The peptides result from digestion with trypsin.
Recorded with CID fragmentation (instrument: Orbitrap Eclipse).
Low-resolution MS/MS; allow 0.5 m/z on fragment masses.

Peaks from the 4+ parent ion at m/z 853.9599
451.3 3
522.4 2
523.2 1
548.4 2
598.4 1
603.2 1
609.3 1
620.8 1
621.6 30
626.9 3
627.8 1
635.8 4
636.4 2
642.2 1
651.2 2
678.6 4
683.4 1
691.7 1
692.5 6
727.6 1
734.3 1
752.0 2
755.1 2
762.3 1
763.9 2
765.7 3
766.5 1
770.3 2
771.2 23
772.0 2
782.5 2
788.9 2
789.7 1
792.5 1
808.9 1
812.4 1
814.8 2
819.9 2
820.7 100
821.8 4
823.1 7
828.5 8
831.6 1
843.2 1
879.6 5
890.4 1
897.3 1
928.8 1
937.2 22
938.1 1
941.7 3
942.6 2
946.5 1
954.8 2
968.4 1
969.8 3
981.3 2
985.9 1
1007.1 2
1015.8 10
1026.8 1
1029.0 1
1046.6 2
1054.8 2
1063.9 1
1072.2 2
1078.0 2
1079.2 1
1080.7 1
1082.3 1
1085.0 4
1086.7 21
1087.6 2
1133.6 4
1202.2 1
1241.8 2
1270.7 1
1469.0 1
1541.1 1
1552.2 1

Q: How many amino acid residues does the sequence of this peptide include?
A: Residues: 21.

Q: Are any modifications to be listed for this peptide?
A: Yes, the peptide is modified: a TMTpro tag on the N-terminus, a TMTpro tag on K20 and a TMTpro tag on K21.

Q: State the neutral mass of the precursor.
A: The m/z less the proton mass (1.00728), all multiplied by 4, is 3411.810 Da.

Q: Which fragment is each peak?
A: y1+ 451.3 | y5+ 1241.8 | y5++ 621.6 | y8++ 771.2 | y9++ 828.5 | y12++ 1015.8 | b3+ 651.2 | b4+ 782.5 | b6+ 1046.6 | b7+ 1133.6 | b8++ 635.8 | b9++ 692.5 | b10++ 765.7 | b11++ 823.1 | b12++ 879.6 | b13++ 937.2 | b16++ 1086.7

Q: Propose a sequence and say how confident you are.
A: [TMTpro]-FQAMYTSHLFNLDPSDPNFK[TMTpro]K[TMTpro]
P(correct): 0.99

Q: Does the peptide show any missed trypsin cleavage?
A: Count: 1. Location: after K20.

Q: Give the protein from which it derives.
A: ESF1 homolog (ESF1, Q9H501), residues 762 to 782.

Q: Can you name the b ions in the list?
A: b3, b4, b6, b7, b8, b9, b10, b11, b12, b13 and b16.

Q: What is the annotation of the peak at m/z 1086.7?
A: m/z: 1086.7 | Ion: b16++ | Description: the first 16 residues (FQAMYTSHLFNLDPSD), charge 2+